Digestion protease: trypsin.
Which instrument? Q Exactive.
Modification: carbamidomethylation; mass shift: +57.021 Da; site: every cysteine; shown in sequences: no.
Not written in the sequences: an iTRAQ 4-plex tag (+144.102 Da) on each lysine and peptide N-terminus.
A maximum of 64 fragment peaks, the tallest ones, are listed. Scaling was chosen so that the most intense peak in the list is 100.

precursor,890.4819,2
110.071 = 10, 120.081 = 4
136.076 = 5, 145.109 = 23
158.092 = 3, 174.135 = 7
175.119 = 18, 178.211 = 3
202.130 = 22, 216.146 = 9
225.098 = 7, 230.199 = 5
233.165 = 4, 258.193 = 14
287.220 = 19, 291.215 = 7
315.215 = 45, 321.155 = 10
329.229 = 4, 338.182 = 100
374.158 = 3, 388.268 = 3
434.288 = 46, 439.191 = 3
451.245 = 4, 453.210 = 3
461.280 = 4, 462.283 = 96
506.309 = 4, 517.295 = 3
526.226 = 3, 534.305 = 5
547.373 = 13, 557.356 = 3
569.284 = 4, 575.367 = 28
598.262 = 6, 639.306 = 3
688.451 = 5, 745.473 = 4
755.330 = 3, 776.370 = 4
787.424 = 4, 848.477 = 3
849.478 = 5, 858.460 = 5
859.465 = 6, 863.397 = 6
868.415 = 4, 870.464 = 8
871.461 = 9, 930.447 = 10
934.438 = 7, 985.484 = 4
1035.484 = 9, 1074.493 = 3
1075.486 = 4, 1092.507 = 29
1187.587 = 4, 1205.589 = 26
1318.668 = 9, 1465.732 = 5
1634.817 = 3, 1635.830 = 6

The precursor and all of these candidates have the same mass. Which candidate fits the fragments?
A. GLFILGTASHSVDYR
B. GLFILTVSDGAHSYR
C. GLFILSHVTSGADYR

A - GLFILGTASHSVDYR.

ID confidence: very strong, 99%
Annotation:
mz,ion
175.12,y1+ +R
338.18,y2+ +Y
453.21,y3+ +D
639.31,y5+ +SV
776.37,y6+ +H
863.40,y7+ +S
934.44,y8+ +A
1035.48,y9+ +T
1092.51,y10+ +G
1205.59,y11+ +L
1318.67,y12+ +I
1465.73,y13+ +F
202.13,b1+ +G
315.22,b2+ +L
462.28,b3+ +F
575.37,b4+ +I
688.45,b5+ +L
745.47,b6+ +G
158.09,y1-NH3+
321.16,y2-NH3+
1074.49,y10-H2O+
1075.49,y10-NH3+
1187.59,y11-H2O+
557.36,b4-H2O+
174.14,a1+
287.22,a2+
434.29,a3+
547.37,a4+
225.10,internal SH
439.19,internal HSVD
110.07,imm H
120.08,imm F
136.08,imm Y
145.11,cleaved tag